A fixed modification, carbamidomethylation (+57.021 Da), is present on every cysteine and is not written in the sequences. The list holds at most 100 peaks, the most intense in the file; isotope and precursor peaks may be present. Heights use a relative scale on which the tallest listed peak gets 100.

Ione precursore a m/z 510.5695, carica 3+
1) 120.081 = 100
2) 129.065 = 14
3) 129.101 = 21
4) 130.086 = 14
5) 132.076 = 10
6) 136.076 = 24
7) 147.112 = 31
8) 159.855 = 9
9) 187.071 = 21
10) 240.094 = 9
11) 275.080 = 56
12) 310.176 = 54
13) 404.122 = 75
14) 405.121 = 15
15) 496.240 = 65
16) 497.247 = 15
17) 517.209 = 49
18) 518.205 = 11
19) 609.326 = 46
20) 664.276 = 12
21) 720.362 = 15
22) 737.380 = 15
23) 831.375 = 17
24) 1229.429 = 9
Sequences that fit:
1. NCELFEQLGEYK 99%
Modifications: only the fixed ones
Matched intensity: 87%
Cleavages seen: 9 of 11
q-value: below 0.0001
Source protein: Albumin (ALB, P02768)
Residues: 415-426
Residues whose order the peaks leave open: N1-C2, G9-E10
Peak identities:
m/z 147.112: y1 +K
m/z 310.176: y2 +Y
m/z 496.240: y4 +GE
m/z 609.326: y5 +L
m/z 737.380: y6 +Q
m/z 275.080: b2 +NC
m/z 404.122: b3 +E
m/z 517.209: b4 +L
m/z 664.276: b5 +F
m/z 129.101: y1-H2O
m/z 130.086: y1-NH3
m/z 720.362: y6-NH3
m/z 187.071: int. GE
m/z 120.081: Imm-F
m/z 136.076: Imm-Y
m/z 497.247: y4 M+1

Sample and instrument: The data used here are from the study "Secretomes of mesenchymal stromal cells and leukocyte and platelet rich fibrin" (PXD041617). In terms of species, the sample is from Homo sapiens. The study compares the secreted proteome of human bone marrow mesenchymal stromal cells with that of leukocyte- and platelet-rich fibrin, an established growth-factor therapy, in the context of wound healing and regeneration. Conditioned media from three donors per group were analysed by label-free quantitative proteomics, with an additional pooled sample per group. Peptides were generated by digestion with trypsin. Mass spectrometer LTQ Orbitrap Elite, fragmentation HCD.